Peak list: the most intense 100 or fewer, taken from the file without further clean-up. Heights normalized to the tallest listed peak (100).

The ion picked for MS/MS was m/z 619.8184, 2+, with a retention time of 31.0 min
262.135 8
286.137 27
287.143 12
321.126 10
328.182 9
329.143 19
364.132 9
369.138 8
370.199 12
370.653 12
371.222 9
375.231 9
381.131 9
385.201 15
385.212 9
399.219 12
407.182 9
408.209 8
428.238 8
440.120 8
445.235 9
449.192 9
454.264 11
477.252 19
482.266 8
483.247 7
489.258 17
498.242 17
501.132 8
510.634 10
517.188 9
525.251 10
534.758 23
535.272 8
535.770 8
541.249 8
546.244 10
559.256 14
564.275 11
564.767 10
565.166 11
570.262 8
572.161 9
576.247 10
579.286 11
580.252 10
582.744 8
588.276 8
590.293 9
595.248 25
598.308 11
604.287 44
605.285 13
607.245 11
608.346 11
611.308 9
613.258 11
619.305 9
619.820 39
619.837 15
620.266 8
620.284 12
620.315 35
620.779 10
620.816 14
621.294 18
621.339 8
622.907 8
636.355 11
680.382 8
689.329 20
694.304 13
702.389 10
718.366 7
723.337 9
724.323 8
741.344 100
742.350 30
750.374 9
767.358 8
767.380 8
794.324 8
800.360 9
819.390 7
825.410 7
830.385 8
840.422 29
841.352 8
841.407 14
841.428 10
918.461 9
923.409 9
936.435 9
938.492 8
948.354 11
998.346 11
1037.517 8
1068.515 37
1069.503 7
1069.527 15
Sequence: GIDLVHDNVEK 99%
Modified residues: none | Formula: C53H87N15O19 | Theoretical neutral mass: 1237.6303 Da | Precursor mass error: -6.5 ppm | Peptide ends: one end was not made by the enzyme
Matched peaks: 286.137 -> b(3), 287.143 -> b(3) isotope, 328.182 -> internal-DLV, 329.143 -> internal-DNV, 399.219 -> b(4), 477.252 -> y(8) 2+, 489.258 -> y(4), 534.758 -> y(9) 2+, 604.287 -> y(5), 605.285 -> y(5) isotope, 611.308 -> precursor-NH3 2+, 619.820 -> precursor 2+, 723.337 -> y(6)-H2O, 724.323 -> y(6)-NH3, 741.344 -> y(6), 742.350 -> y(6) isotope, 750.374 -> b(7), 840.422 -> y(7), 841.428 -> y(7) isotope, 1068.515 -> y(9), 1069.527 -> y(9) isotope

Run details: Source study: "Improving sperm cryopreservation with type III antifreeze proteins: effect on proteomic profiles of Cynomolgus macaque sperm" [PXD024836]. Conditions of this sample: organism: Macaca fascicularis; material: sperm. Enzyme used for proteolysis: trypsin. Instrument | timsTOF Pro.